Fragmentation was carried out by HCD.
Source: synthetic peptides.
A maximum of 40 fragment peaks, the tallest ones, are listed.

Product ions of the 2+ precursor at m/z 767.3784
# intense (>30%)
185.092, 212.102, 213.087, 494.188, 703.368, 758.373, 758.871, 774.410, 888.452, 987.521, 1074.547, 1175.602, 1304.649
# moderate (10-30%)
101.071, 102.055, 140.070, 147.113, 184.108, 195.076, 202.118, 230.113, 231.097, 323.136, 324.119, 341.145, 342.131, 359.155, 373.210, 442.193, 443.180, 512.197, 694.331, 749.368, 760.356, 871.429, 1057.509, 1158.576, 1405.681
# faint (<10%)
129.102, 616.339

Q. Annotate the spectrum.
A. 147.113 y1 +K; 373.210 y3 +PE; 616.339 y5 +RS; 703.368 y6 +S; 774.410 y7 +A; 888.452 y8 +N; 987.521 y9 +V; 1074.547 y10 +S; 1175.602 y11 +T; 1304.649 y12 +E; 1405.681 y13 +T; 230.113 b2 +QT; 359.155 b3 +E; 760.356 b7; 694.331 b13(2+); 129.102 y1-18; 871.429 y8-17; 1158.576 y11-17; 212.102 b2-18; 213.087 b2-17; 341.145 b3-18; 342.131 b3-17; 442.193 b4-18; 443.180 b4-17; 1057.509 b10-17; 101.071 a1; 202.118 a2; 758.373 precursor-18(2+); 758.871 precursor-17(2+); 185.092 internal SP; 231.097 internal TE; 102.055 imm(E)

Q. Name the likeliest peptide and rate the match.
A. QTETSVNASRSPEK
Confidence: 0.99
Other contenders: n/a